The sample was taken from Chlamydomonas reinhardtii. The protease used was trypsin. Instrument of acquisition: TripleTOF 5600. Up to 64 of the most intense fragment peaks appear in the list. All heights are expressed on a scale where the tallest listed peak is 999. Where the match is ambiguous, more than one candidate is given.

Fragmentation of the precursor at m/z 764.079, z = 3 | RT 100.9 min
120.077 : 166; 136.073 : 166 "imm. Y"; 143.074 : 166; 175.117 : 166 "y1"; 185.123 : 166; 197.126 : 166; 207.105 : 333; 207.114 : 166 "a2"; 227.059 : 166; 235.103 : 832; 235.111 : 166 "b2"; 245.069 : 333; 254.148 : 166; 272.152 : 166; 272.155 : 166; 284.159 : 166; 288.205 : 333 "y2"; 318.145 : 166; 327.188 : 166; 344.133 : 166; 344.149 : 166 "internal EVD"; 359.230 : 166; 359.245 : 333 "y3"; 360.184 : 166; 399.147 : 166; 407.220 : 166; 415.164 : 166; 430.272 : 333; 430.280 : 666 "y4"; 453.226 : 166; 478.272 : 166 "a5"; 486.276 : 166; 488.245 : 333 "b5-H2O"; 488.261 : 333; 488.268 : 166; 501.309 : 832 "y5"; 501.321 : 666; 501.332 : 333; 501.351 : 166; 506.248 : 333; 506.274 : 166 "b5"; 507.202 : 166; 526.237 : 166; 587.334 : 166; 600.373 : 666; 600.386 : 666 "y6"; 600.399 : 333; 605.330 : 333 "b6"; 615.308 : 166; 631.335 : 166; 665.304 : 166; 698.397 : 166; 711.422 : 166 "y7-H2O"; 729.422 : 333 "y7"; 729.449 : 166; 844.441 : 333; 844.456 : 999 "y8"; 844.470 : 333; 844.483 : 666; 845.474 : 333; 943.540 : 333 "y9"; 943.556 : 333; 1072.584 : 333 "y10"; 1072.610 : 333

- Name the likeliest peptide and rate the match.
  - AYATVVQAATELEVDEVAAALR, probability 99%

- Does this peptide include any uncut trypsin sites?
  Zero missed sites.

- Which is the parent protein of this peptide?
  Uncharacterized protein (CHLRE_06g283800v5, A0A2K3DPU1), residues 901 to 922.

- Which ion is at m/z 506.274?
  It is b5 at m/z 506.274: the first 5 residues (AYATV), charge 1+.